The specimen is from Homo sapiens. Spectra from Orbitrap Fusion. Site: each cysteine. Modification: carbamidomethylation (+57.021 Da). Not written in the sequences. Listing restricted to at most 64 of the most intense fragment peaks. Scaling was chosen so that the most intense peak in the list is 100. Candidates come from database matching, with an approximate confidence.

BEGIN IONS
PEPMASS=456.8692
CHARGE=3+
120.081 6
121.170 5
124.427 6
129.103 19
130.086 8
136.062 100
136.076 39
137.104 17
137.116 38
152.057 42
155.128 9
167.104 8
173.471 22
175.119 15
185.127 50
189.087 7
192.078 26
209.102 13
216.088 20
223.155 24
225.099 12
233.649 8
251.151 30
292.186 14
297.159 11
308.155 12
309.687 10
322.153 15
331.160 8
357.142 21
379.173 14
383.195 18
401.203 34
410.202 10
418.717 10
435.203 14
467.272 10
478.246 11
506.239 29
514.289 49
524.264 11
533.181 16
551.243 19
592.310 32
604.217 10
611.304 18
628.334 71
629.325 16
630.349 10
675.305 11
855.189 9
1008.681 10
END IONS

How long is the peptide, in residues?
11 residues long.

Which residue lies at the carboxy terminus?
Arginine [R].

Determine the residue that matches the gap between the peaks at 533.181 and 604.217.
Observed difference: 71.036. Matching residue: alanine (A). Residue mass: 71.037.

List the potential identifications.
  HLS(ph)DAHNISER(+10) - 0.99

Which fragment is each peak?
185.127 y1
223.155 a2
251.151 b2
322.153 b6-H3PO4²⁺
379.173 b7-H3PO4²⁺
383.195 y6²⁺
401.203 y3
410.202 y7-NH3²⁺
418.717 y7²⁺
435.203 b4-H3PO4
506.239 b5-H3PO4
514.289 y4
533.181 b4
604.217 b5
611.304 y5-NH3
628.334 y5

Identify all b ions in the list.
b2, b4 and b5.

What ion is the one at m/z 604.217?
Peak m/z 604.217 -> b5: the first 5 residues (HLSDA), charge 1+.

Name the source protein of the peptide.
Zinc finger protein 131 (ZNF131, P52739), residues 438 to 448.